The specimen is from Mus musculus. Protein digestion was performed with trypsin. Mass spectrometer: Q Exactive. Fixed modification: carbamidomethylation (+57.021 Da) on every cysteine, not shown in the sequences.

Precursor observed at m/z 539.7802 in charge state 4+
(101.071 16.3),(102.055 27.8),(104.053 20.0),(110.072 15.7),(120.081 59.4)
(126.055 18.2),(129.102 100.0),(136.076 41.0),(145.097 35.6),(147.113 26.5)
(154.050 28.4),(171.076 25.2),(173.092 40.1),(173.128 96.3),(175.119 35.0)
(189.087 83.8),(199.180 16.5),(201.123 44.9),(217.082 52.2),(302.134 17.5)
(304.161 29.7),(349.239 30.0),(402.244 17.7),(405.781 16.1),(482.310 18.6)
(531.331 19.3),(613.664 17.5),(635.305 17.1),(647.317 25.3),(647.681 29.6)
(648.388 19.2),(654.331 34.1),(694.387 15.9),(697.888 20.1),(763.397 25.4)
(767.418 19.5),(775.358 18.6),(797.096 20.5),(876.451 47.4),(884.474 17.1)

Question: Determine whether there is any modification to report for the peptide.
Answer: No modification to report.

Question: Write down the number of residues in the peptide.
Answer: Peptide length = 18 residues.

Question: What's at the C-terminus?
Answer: Arginine, written R.

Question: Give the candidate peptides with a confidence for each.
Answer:
1) SETAELMKEKEILDHLNR	99%

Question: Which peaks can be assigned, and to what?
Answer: 175.119 y1; 402.244 y3; 654.331 y5; 767.418 y6; 697.888 y11 2+; 884.474 y14 2+; 613.664 y15 3+; 217.082 b2; 189.087 a2; 302.134 ETA internal; 102.055 imm(E); 104.053 imm(M); 110.072 imm(H)

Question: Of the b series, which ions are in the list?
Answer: b2.

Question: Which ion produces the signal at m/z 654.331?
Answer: That peak, m/z 654.331, is y5: the last 5 residues (DHLNR), charge 1+.

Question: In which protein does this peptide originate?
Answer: Pleckstrin homology-like domain family B member 2 (Phldb2, Q8K1N2), residues 631 to 648.

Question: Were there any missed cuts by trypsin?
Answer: 2, namely after K8 and K10.